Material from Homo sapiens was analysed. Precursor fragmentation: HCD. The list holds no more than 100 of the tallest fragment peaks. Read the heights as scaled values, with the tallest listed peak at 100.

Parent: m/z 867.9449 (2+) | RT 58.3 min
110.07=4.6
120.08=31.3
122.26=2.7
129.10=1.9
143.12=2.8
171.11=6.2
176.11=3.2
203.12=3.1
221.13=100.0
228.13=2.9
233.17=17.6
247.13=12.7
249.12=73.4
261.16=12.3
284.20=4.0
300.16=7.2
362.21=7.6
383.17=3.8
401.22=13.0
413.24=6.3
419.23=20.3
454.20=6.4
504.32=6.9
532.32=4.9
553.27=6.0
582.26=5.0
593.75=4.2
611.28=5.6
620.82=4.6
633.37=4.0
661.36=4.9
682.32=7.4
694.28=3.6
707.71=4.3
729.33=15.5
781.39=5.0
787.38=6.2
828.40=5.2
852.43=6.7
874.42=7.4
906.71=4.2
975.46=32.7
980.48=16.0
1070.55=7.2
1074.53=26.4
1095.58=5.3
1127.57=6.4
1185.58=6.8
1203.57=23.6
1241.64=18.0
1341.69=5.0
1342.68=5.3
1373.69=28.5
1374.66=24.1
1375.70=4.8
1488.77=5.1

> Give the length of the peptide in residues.
16 amino acid residues.

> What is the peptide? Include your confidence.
{"TFIGLEVTSGHAQFLD": "99%"}

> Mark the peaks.
110.07 -> imm(H); 120.08 -> imm(F); 143.12 -> int. IG-CO; 171.11 -> int. IG; 221.13 -> a2; 233.17 -> int. FI-CO; 247.13 -> y2; 249.12 -> b2; 261.16 -> int. FI; 284.20 -> int. IGL; 300.16 -> int. GLE; 362.21 -> b3; 383.17 -> int. TSGH; 401.22 -> b4-H2O; 413.24 -> int. IGLE; 419.23 -> b4; 504.32 -> a5; 532.32 -> b5; 633.37 -> a6; 661.36 -> b6; 787.38 -> y7; 874.42 -> y8; 975.46 -> y9; 1074.53 -> y10; 1185.58 -> y11-H2O; 1203.57 -> y11; 1341.69 -> b13; 1373.69 -> y13; 1488.77 -> b14

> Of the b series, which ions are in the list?
b2, b3, b4, b5, b6, b13 and b14.